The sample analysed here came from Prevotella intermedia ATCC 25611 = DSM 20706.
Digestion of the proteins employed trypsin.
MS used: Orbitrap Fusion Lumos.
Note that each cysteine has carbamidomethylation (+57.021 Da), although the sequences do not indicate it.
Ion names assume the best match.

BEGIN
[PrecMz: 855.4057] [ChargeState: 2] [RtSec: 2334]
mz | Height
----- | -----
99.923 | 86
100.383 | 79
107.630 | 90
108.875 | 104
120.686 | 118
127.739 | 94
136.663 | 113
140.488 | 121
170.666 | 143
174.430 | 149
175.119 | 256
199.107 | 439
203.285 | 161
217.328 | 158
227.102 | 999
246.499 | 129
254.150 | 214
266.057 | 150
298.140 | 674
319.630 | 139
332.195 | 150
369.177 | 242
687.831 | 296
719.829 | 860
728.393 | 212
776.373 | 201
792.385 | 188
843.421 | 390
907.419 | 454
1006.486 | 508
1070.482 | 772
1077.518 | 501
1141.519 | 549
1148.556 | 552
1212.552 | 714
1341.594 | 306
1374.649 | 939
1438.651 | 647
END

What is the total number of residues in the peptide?
15 amino acid residues.

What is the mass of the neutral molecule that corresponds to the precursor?
It is 1708.797 Da, since (m/z − 1.00728) × 2 gives that value.

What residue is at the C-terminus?
That is arginine (R).

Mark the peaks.
175.119 is y1, 792.385 is y6, 907.419 is y7, 1070.482 is y8, 1141.519 is y9, 1212.552 is y10, 1341.594 is y11, 1438.651 is y12, 719.829 is y12(2+), 776.373 is y13(2+), 728.393 is y6-CH4SO, 843.421 is y7-CH4SO, 1006.486 is y8-CH4SO, 1077.518 is y9-CH4SO, 1148.556 is y10-CH4SO, 1374.649 is y12-CH4SO, 687.831 is y12-CH4SO(2+), 254.150 is b3-H2O, 199.107 is internal PE-CO, 227.102 is internal PE, 298.140 is internal PEA, 369.177 is internal PEAA

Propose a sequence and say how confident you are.
- ASIPEAAYDM[Oxidation]EEVIR (very high, 99%)

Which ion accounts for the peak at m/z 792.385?
The signal at m/z 792.385 is annotated y6: the last 6 residues (MEEVIR), charge 1+.

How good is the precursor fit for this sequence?
-0.6 ppm, based on a calculated m/z of 855.4062.